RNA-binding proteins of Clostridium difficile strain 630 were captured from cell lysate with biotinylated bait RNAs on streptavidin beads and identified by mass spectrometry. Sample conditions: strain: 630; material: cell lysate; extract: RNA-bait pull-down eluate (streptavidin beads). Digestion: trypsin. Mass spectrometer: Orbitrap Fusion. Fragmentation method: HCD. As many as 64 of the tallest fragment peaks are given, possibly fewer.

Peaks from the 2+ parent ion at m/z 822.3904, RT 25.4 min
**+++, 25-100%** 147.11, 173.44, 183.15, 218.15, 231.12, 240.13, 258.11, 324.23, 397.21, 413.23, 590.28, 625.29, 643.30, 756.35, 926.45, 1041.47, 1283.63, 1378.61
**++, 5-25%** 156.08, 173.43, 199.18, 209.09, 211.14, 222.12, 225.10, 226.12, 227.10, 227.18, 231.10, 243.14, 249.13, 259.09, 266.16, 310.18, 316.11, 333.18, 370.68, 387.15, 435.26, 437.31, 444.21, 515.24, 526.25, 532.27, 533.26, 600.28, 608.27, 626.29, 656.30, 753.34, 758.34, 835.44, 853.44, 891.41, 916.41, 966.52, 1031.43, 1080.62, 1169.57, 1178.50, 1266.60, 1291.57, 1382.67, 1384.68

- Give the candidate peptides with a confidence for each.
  {"KHSLFDYYGAEDAK": "99%"}

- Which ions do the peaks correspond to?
  y1 = 147.11, y2 = 218.15, b2-NH3 = 249.13, int GAE = 258.11, b2 = 266.16, int AED = 316.11, y3 = 333.18, int AEDA = 387.15, y4-H2O = 444.21, y5-H2O = 515.24, y5 = 533.26, y6 = 590.28, b11²⁺ = 656.30, y7 = 753.34, y13²⁺ = 758.34, y8 = 916.41, y9 = 1031.43, y10 = 1178.50, y11 = 1291.57, y12 = 1378.61

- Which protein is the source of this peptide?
  Pyruvate:ferredoxin oxidoreductase (pfo, Q183B6), residues 257 to 270.

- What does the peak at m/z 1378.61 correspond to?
  That peak, m/z 1378.61, is y12: the last 12 residues (SLFDYYGAEDAK), charge 1+.